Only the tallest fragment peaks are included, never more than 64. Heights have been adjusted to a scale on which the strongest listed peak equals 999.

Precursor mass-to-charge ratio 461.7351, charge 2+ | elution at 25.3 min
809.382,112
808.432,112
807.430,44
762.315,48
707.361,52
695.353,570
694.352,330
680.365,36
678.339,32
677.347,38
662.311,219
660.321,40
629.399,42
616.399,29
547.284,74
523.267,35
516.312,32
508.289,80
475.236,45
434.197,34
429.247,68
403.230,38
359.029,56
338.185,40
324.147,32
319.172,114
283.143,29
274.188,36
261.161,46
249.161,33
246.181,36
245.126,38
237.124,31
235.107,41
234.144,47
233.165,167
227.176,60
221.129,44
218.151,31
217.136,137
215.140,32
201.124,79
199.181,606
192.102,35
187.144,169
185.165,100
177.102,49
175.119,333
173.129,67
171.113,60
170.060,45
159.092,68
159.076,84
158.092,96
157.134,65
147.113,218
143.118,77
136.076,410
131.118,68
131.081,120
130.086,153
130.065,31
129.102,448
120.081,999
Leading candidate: IFDIDSGR 0.65; else LFDIDSGR 0.30
Fragment matches under the best match: 175.119 -> y1 +R, 319.172 -> y3 +SG, 434.197 -> y4 +D, 547.284 -> y5 +I, 662.311 -> y6 +D, 809.382 -> y7 +F, 261.161 -> b2 +IF, 158.092 -> y1-NH3, 233.165 -> a2, 120.081 -> immonium F

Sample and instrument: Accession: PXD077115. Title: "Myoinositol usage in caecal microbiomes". The sample was obtained from Gallus gallus. The sample: material: enrichment culture cell pellet from caecal digesta; treatment: 13C-labelled myo-inositol, 1 mM; dose: 1 mM; time: 8 hour incubation; medium: anaerobic minimal medium, 39 °C. Cleavage enzyme: trypsin. Tandem mass spectra were obtained on Q Exactive HF by means of HCD fragmentation.